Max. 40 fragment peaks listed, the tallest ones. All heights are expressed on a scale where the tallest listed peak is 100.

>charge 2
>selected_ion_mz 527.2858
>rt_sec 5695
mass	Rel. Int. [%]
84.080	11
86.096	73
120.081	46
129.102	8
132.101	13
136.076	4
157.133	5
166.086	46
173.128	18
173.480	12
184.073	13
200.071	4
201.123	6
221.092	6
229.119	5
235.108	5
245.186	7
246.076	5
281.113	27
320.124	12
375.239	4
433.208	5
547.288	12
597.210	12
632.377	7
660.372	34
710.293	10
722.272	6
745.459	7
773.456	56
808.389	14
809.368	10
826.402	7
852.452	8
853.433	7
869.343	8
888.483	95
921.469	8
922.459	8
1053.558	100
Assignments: {"166.09": "y1", "281.11": "y2", "826.40": "y7", "375.24": "b3", "547.29": "b5", "660.37": "b6", "773.46": "b7", "888.48": "b8", "808.39": "y7-H2O", "632.38": "a6", "745.46": "a7", "1053.56": "parent", "201.12": "internal DI-CO", "229.12": "internal DI", "320.12": "internal FGD", "433.21": "internal FGDI", "84.08": "Imm-K-NH3", "86.10": "Imm-L/I", "120.08": "Imm-F"}
Interpretation: KVFGDILDF, probability 0.99
PTMs: none | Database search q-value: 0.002 | Protein match: POZ-, AT hook-, and zinc finger-containing protein 1 (PATZ1, Q9HBE1) | Location: 112-120 | Species: Homo sapiens | Observed mass: 1052.557 Da | Stretches of unproven order: K1-V2, G4-D5

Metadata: Organism: Homo sapiens. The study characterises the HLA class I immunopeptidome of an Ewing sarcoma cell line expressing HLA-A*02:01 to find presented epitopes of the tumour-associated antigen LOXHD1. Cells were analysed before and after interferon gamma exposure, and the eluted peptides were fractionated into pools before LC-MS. Experimental condition: run type: fraction series; strain: SK-N-MC expressing HLA-A*02:01; material: cells; health: Ewing sarcoma; treatment: untreated; extract: HLA class I peptides (bb7.2 immunoprecipitation); fraction: 10. No protease was used to prepare these peptides. The instrument was Orbitrap Fusion.